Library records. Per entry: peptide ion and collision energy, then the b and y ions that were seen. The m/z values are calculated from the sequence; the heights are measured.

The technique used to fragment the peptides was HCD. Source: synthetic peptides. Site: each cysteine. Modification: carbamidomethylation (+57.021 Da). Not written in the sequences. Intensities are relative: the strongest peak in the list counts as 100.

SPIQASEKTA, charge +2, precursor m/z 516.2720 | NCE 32
    m_z: 185.092 | ab: 100 | annotation: b2
    m_z: 191.103 | ab: 56 | annotation: y2
    m_z: 298.176 | ab: 40 | annotation: b3
    m_z: 319.198 | ab: 36 | annotation: y3
    m_z: 426.235 | ab: 45 | annotation: b4
    m_z: 471.748 | ab: 20 | annotation: b9²⁺
    m_z: 472.756 | ab: 51 | annotation: y9²⁺
    m_z: 497.272 | ab: 25 | annotation: b5
    m_z: 535.272 | ab: 25 | annotation: y5
    m_z: 606.309 | ab: 77 | annotation: y6
    m_z: 713.346 | ab: 22 | annotation: b7
    m_z: 734.368 | ab: 67 | annotation: y7
    m_z: 841.441 | ab: 15 | annotation: b8
    m_z: 847.452 | ab: 54 | annotation: y8

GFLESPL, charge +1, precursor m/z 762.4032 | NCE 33
    m_z: 132.102 | ab: 2 | annotation: y1
    m_z: 205.097 | ab: 21 | annotation: b2
    m_z: 229.155 | ab: 100 | annotation: y2
    m_z: 316.187 | ab: 36 | annotation: y3
    m_z: 318.181 | ab: 23 | annotation: b3
    m_z: 447.224 | ab: 7 | annotation: b4
    m_z: 534.256 | ab: 7 | annotation: b5

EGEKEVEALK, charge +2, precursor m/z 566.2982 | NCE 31
    m_z: 147.113 | ab: 100 | annotation: y1
    m_z: 187.071 | ab: 10 | annotation: b2
    m_z: 260.197 | ab: 24 | annotation: y2
    m_z: 316.114 | ab: 10 | annotation: b3
    m_z: 331.234 | ab: 29 | annotation: y3
    m_z: 408.745 | ab: 19 | annotation: y7²⁺
    m_z: 460.277 | ab: 14 | annotation: y4
    m_z: 473.266 | ab: 10 | annotation: y8²⁺
    m_z: 501.777 | ab: 81 | annotation: y9²⁺
    m_z: 559.345 | ab: 24 | annotation: y5
    m_z: 573.251 | ab: 10 | annotation: b5
    m_z: 672.320 | ab: 10 | annotation: b6
    m_z: 688.388 | ab: 38 | annotation: y6
    m_z: 801.362 | ab: 10 | annotation: b7
    m_z: 816.483 | ab: 19 | annotation: y7
    m_z: 872.400 | ab: 29 | annotation: b8
    m_z: 945.525 | ab: 5 | annotation: y8
    m_z: 985.484 | ab: 24 | annotation: b9
    m_z: 1002.547 | ab: 5 | annotation: y9

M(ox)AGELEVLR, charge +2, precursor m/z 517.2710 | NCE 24
    m_z: 175.119 | ab: 9 | annotation: y1
    m_z: 219.080 | ab: 55 | annotation: b2
    m_z: 276.101 | ab: 7 | annotation: b3
    m_z: 288.203 | ab: 11 | annotation: y2
    m_z: 387.271 | ab: 16 | annotation: y3
    m_z: 405.144 | ab: 23 | annotation: b4
    m_z: 516.314 | ab: 45 | annotation: y4
    m_z: 518.228 | ab: 7 | annotation: b5
    m_z: 629.398 | ab: 43 | annotation: y5
    m_z: 647.271 | ab: 5 | annotation: b6
    m_z: 746.339 | ab: 2 | annotation: b7
    m_z: 758.441 | ab: 20 | annotation: y6
    m_z: 815.462 | ab: 100 | annotation: y7
    m_z: 859.423 | ab: 2 | annotation: b8
    m_z: 886.499 | ab: 20 | annotation: y8

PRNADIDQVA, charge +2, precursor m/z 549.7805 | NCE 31
    m_z: 189.123 | ab: 14 | annotation: y2
    m_z: 254.161 | ab: 3 | annotation: b2
    m_z: 277.638 | ab: 11 | annotation: b5²⁺
    m_z: 317.182 | ab: 1 | annotation: y3
    m_z: 334.180 | ab: 4 | annotation: b6²⁺
    m_z: 391.693 | ab: 49 | annotation: b7²⁺
    m_z: 439.241 | ab: 4 | annotation: b4
    m_z: 455.723 | ab: 32 | annotation: b8²⁺
    m_z: 505.257 | ab: 2 | annotation: b9²⁺
    m_z: 554.268 | ab: 50 | annotation: b5
    m_z: 667.352 | ab: 30 | annotation: b6
    m_z: 782.379 | ab: 78 | annotation: b7
    m_z: 910.438 | ab: 100 | annotation: b8

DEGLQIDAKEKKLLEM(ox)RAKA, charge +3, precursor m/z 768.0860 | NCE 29
    m_z: 218.150 | ab: 3 | annotation: y2
    m_z: 245.077 | ab: 39 | annotation: b2
    m_z: 302.098 | ab: 100 | annotation: b3
    m_z: 415.182 | ab: 24 | annotation: b4
    m_z: 538.318 | ab: 9 | annotation: y9²⁺
    m_z: 543.241 | ab: 12 | annotation: b5
    m_z: 592.324 | ab: 9 | annotation: y5
    m_z: 602.366 | ab: 9 | annotation: y10²⁺
    m_z: 656.325 | ab: 3 | annotation: b6
    m_z: 666.887 | ab: 6 | annotation: y11²⁺
    m_z: 678.362 | ab: 9 | annotation: b12²⁺
    m_z: 721.366 | ab: 12 | annotation: y6
    m_z: 730.935 | ab: 9 | annotation: y12²⁺
    m_z: 734.904 | ab: 9 | annotation: b13²⁺
    m_z: 766.453 | ab: 24 | annotation: y13²⁺
    m_z: 791.446 | ab: 6 | annotation: b14²⁺
    m_z: 823.967 | ab: 48 | annotation: y14²⁺
    m_z: 834.450 | ab: 15 | annotation: y7
    m_z: 855.967 | ab: 3 | annotation: b15²⁺
    m_z: 880.509 | ab: 61 | annotation: y15²⁺
    m_z: 944.538 | ab: 58 | annotation: y16²⁺
    m_z: 947.534 | ab: 15 | annotation: y8
    m_z: 1001.080 | ab: 6 | annotation: y17²⁺
    m_z: 1029.591 | ab: 30 | annotation: y18²⁺

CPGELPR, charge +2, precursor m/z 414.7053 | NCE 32
    m_z: 175.119 | ab: 9 | annotation: y1
    m_z: 258.091 | ab: 4 | annotation: b2
    m_z: 272.172 | ab: 23 | annotation: y2
    m_z: 315.112 | ab: 5 | annotation: b3
    m_z: 334.690 | ab: 63 | annotation: y6²⁺
    m_z: 385.256 | ab: 26 | annotation: y3
    m_z: 444.155 | ab: 3 | annotation: b4
    m_z: 514.298 | ab: 17 | annotation: y4
    m_z: 571.320 | ab: 100 | annotation: y5
    m_z: 668.373 | ab: 44 | annotation: y6

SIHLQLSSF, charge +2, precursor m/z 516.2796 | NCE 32
    m_z: 166.086 | ab: 100 | annotation: y1
    m_z: 201.123 | ab: 5 | annotation: b2
    m_z: 253.118 | ab: 52 | annotation: y2
    m_z: 290.166 | ab: 4 | annotation: b5²⁺
    m_z: 338.182 | ab: 37 | annotation: b3
    m_z: 340.150 | ab: 3 | annotation: y3
    m_z: 390.224 | ab: 2 | annotation: b7²⁺
    m_z: 451.266 | ab: 27 | annotation: b4
    m_z: 579.325 | ab: 59 | annotation: b5
    m_z: 692.409 | ab: 28 | annotation: b6
    m_z: 779.441 | ab: 12 | annotation: b7
    m_z: 831.436 | ab: 4 | annotation: y7
    m_z: 866.473 | ab: 4 | annotation: b8

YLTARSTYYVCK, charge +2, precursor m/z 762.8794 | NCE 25
    m_z: 147.113 | ab: 21 | annotation: y1
    m_z: 277.155 | ab: 7 | annotation: b2
    m_z: 307.143 | ab: 100 | annotation: y2
    m_z: 378.202 | ab: 3 | annotation: b3
    m_z: 406.212 | ab: 25 | annotation: y3
    m_z: 478.745 | ab: 3 | annotation: b8²⁺
    m_z: 560.277 | ab: 9 | annotation: b9²⁺
    m_z: 569.275 | ab: 15 | annotation: y4
    m_z: 605.341 | ab: 4 | annotation: b5
    m_z: 609.811 | ab: 5 | annotation: b10²⁺
    m_z: 624.806 | ab: 13 | annotation: y10²⁺
    m_z: 681.348 | ab: 4 | annotation: y11²⁺
    m_z: 689.827 | ab: 3 | annotation: b11²⁺
    m_z: 692.373 | ab: 2 | annotation: b6
    m_z: 732.339 | ab: 5 | annotation: y5
    m_z: 793.420 | ab: 7 | annotation: b7
    m_z: 920.418 | ab: 3 | annotation: y7
    m_z: 956.484 | ab: 21 | annotation: b8
    m_z: 1076.519 | ab: 2 | annotation: y8
    m_z: 1119.547 | ab: 38 | annotation: b9
    m_z: 1147.556 | ab: 2 | annotation: y9
    m_z: 1218.615 | ab: 84 | annotation: b10
    m_z: 1248.604 | ab: 7 | annotation: y10
    m_z: 1378.646 | ab: 20 | annotation: b11